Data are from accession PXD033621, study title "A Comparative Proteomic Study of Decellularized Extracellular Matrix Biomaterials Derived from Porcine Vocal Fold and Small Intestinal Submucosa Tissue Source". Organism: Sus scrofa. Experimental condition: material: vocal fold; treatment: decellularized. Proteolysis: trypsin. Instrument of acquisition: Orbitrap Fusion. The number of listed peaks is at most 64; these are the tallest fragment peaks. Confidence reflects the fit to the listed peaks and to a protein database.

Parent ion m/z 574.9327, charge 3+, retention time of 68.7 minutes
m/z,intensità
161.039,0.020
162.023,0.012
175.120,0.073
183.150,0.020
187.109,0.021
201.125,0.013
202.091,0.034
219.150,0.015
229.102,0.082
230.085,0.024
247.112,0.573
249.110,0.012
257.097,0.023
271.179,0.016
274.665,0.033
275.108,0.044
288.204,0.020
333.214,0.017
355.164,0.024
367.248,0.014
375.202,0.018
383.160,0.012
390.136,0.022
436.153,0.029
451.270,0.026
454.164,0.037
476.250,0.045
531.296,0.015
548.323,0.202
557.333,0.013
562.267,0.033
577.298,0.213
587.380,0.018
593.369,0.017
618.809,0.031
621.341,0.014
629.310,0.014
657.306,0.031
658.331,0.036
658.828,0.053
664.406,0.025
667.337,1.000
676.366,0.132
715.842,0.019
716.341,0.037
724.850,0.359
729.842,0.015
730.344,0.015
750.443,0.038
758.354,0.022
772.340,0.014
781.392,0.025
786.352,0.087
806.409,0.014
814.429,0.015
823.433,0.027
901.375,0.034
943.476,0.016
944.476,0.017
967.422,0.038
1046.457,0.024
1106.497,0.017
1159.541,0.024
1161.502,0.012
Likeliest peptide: C(cm)IDPIRC(cm)EEPYLR (0.99)
Theoretical neutral mass: 1721.7753 Da
Mass error: +0.6 ppm
Intensity explained: 71%
Bonds covered: 11 of 12
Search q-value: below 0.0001
Measured neutral mass: 1721.776 Da
Explained peaks: 175.120 [y1], 247.112 [a2], 257.097 [b2-H2O], 271.179 [y2-NH3], 274.665 [y4 2+], 275.108 [b2], 288.204 [y2], 367.248 [internal-PIR], 390.136 [b3], 451.270 [y3], 531.296 [y4-NH3], 548.323 [y4], 562.267 [y8 2+], 618.809 [y9 2+], 657.306 [internal-PIRC(cm)E], 658.331 [y10-H2O 2+], 658.828 [y10-NH3 2+], 667.337 [y10 2+], 715.842 [y11-H2O 2+], 716.341 [y11-NH3 2+], 724.850 [y11 2+], 781.392 [y12 2+], 786.352 [internal-PIRC(cm)EE], 806.409 [y6], 967.422 [y7], 1106.497 [y8-NH3]